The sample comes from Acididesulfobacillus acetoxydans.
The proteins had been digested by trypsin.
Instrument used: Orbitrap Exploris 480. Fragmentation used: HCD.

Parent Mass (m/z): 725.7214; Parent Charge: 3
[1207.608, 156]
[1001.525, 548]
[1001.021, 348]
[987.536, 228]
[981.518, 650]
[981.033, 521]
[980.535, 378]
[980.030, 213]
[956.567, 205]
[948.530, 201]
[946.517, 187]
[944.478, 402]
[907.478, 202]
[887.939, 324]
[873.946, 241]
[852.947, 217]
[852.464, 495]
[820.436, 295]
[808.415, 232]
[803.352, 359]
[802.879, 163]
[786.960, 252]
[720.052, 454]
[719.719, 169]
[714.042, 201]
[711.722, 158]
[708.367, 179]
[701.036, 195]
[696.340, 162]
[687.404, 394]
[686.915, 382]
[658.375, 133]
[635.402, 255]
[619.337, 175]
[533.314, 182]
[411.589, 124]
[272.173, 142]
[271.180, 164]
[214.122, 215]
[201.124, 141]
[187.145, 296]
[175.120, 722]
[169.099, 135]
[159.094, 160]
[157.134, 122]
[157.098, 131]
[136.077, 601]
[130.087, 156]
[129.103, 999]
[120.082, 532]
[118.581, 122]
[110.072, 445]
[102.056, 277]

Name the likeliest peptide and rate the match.
- GREEMAELFREQQVALLR 99%

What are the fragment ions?
102.056 (imm E); 120.082 (imm F); 175.120 (y1); 271.180 (y2-NH3); 686.915 (y11 2+); 719.719 (parent-H2O 3+); 720.052 (parent-NH3 3+); 786.960 (y13 2+); 802.879 (b13 2+); 803.352 (b7); 852.464 (y14 2+); 887.939 (b15 2+); 944.478 (b16 2+); 956.567 (y8); 981.518 (y16 2+); 1001.021 (b17 2+); 1001.525 (b17 2+ isotope)

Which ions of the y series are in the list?
y1, y8, y11, y13, y14 and y16.